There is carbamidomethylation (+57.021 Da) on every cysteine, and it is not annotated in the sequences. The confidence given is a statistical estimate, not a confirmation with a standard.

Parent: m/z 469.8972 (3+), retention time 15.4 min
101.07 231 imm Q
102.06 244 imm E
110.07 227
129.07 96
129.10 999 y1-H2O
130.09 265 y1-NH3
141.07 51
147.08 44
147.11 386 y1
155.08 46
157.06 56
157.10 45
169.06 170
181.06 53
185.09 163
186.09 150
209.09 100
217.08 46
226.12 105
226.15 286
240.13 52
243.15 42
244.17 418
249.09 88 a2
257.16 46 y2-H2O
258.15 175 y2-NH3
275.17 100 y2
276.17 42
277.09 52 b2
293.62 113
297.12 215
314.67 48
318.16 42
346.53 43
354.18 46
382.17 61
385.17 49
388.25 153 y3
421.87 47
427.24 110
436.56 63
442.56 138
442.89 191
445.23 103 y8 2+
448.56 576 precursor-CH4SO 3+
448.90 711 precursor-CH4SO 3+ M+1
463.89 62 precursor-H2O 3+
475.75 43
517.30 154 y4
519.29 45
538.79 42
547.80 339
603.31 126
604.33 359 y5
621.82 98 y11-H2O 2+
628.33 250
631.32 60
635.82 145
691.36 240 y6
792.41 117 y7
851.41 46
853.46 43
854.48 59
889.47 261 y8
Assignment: M[Oxidation]ENKPTSSELQK
Confidence: 0.99
Chemical formula: C57H98N16O23S
Error: -1.0 ppm
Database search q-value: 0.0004
Precursor neutral mass: 1406.670 Da
Order not fixed by the main ion series: M1-E2, N3-K4

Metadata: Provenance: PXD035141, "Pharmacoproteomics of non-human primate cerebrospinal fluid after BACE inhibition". Sample origin: Macaca mulatta. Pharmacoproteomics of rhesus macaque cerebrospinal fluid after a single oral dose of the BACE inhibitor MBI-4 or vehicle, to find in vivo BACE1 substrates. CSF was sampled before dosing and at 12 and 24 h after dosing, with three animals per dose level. Conditions of this sample: material: cerebrospinal fluid. Cleaved with trypsin. Tandem mass spectra were obtained on Q Exactive by means of HCD fragmentation.